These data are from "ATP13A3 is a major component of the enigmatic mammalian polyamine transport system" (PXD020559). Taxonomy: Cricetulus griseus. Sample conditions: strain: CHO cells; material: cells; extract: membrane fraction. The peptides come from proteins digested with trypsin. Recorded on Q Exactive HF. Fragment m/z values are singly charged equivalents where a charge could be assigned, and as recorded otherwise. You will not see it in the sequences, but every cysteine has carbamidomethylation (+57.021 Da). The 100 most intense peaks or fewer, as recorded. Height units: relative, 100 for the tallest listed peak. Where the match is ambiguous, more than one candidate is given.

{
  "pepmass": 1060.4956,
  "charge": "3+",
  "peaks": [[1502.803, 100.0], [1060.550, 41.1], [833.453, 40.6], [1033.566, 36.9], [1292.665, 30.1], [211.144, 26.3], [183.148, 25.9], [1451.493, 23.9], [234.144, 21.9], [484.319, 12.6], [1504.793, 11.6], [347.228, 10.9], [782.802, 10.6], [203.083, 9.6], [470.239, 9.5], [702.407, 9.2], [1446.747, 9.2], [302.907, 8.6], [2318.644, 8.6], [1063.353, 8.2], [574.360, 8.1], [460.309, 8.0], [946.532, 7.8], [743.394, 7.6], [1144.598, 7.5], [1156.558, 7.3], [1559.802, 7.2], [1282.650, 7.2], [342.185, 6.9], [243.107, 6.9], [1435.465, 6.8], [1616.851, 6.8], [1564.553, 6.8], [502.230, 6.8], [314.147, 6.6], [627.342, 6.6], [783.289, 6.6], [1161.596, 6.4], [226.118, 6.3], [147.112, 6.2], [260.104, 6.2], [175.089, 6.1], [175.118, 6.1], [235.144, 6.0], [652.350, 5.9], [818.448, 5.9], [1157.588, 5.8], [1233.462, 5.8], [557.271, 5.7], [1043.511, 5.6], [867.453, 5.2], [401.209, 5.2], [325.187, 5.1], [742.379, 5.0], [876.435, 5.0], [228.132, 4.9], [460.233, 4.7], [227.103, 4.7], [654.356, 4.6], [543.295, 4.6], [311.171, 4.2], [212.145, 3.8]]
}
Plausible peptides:
1. AMEGLGM(ox)DDGDGDGNILPIMQSIMQNLLSK [90%]
Molecular formula: C131H219N35O48S4
Precursor error: -0.2 ppm
Explained intensity: 61%
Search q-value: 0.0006
Protein match: Peroxisomal biogenesis factor 19 (PEX19, Q60415)
Residues: 156-185
Organism: Cricetulus griseus
Neutral mass: 3178.465 Da
Order not fixed by the main ion series: A1-M2, E3-L5, G6-N15, P18-I19, M20-Q21
Fragment assignments:
y13	1502.803
y7	833.453
y9	1033.566
y11	1292.665
int. LP	211.144
int. LP-CO	183.148
b15	1451.493
y2	234.144
y3	347.228
b2	203.083
int. PIMQ	470.239
y6	702.407
y5	574.360
y4	460.309
y8	946.532
y13-NH3++	743.394
y10-NH3	1144.598
int. PIM	342.185
int. QN	243.107
b5	502.230
y1	147.112
int. MQ	260.104
a2	175.089
int. PIMQS	557.271
int. NI	228.132
int. LP isotope	212.145